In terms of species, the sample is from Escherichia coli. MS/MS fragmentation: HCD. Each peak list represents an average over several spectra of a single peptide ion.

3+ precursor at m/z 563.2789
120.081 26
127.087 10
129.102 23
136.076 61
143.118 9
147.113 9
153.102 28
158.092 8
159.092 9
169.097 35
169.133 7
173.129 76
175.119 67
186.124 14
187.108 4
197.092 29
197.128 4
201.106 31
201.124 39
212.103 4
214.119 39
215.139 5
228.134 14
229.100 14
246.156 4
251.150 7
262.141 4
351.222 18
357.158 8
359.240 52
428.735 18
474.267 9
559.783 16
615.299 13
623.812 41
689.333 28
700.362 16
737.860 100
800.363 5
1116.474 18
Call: VNPMQFDRPEDLAR
Confidence: firm, 99%
Modified residues: none | Matched intensity: 58% | Species: Escherichia coli | Residues whose order the peaks leave open: V1-N2, F6-D7, P9-E10
Explained peaks: 175.119 = y1, 246.156 = y2, 359.240 = y3, 474.267 = y4, 700.362 = y6, 428.735 = y7^2, 559.783 = y9^2, 623.812 = y10^2, 689.333 = y11^2, 737.860 = y12^2, 214.119 = b2, 158.092 = y1-17, 615.299 = y10-17^2, 197.092 = b2-17, 186.124 = a2, 201.106 = int PM-28, 212.103 = int NP, 229.100 = int PM, 357.158 = int PMQ, 120.081 = imm F